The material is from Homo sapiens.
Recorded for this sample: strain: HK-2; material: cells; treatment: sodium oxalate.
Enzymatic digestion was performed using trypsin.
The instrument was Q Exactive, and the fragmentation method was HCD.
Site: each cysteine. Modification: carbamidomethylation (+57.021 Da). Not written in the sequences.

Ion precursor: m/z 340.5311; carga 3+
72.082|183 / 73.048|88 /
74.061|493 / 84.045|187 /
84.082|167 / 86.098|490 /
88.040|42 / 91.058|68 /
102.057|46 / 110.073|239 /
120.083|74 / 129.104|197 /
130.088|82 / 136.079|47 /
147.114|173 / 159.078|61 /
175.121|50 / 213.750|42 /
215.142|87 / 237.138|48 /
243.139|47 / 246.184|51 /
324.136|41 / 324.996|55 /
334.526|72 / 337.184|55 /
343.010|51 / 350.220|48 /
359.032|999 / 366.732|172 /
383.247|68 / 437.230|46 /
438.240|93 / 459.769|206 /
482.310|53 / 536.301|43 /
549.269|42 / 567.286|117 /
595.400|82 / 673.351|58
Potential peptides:
1) TGEHLVHVK [99%]
Modifications: none
Chemical formula: C45H74N14O13
Calculated monoisotopic mass: 1018.5560 Da
Mass error: +15.2 ppm
Bonds covered: 8 of 8
Organism: Homo sapiens
Observed mass: 1018.571 Da
Termini: one end was not made by the enzyme
Peaks accounted for:
72.08,imm(V)
74.06,y1^2
84.05,imm(E-H2O)
84.08,imm(K-NH3)
86.10,imm(L/I)
102.06,imm(E)
110.07,imm(H)
129.10,y1-H2O
130.09,y1-NH3
147.11,y1
159.08,b2
237.14,internal VH
246.18,y2
324.14,internal GEH
334.53,p-H2O^3
366.73,y6^2
383.25,y3
437.23,b8^2
459.77,y8^2
482.31,y4
595.40,y5